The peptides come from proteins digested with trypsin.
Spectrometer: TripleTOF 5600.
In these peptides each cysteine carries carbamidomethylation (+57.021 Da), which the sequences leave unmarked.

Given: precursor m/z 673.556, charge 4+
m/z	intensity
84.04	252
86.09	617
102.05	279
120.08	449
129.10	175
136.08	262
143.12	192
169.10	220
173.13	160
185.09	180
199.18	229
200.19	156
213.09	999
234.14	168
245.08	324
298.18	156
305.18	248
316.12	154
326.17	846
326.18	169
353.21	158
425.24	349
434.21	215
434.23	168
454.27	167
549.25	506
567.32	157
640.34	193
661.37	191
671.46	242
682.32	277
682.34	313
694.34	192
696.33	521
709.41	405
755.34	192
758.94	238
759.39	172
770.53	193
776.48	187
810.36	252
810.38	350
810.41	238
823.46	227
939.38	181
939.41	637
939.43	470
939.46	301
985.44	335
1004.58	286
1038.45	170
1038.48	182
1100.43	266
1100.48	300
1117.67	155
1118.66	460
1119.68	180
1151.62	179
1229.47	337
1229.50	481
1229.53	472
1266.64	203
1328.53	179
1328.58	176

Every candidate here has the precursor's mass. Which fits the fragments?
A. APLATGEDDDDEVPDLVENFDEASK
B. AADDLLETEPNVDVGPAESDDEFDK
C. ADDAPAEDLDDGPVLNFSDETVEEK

Choice A (APLATGEDDDDEVPDLVENFDEASK). Per candidate, the matched b and y ions number 14 for A, 0 for B and 0 for C.

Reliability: 0.99
Ions assigned:
326.17: internal EVP
939.41: y8
86.09: imm L/I
696.33: y6
549.25: y5
1229.47: b12
682.32: y12^2
1100.43: b11
810.36: y7
84.04: imm E-18
169.10: b2
640.34: b7
755.34: b8
1038.48: y9
1328.53: b13
454.27: b5
353.21: b4